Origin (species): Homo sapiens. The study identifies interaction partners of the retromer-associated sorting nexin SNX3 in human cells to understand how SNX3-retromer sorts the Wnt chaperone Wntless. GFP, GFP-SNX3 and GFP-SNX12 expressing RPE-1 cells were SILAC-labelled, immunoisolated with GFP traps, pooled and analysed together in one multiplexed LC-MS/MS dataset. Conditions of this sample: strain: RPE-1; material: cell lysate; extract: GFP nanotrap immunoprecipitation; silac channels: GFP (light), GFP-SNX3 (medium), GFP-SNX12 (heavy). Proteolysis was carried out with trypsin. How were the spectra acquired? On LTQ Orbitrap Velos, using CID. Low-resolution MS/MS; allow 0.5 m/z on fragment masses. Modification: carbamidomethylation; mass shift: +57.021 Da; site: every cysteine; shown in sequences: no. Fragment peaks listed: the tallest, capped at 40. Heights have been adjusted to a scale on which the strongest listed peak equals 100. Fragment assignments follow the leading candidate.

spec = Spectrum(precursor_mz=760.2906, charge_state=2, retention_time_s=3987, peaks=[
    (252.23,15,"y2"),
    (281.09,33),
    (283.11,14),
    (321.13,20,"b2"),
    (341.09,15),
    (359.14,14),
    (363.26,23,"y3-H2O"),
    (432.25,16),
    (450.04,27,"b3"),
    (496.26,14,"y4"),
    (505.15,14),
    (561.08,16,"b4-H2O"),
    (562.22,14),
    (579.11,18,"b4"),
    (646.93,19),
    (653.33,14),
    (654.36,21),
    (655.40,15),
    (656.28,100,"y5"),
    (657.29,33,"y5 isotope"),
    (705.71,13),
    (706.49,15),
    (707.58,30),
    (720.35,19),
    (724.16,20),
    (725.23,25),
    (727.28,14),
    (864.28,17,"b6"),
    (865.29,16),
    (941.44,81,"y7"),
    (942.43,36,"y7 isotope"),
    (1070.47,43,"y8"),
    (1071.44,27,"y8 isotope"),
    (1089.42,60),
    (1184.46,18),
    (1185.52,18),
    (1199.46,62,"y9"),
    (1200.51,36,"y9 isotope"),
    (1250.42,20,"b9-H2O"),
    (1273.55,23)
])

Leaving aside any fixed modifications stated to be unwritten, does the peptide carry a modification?
Yes, the following: a heavy SILAC label on K11.

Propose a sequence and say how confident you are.
CCEEWVCDEPK(+8) [99%]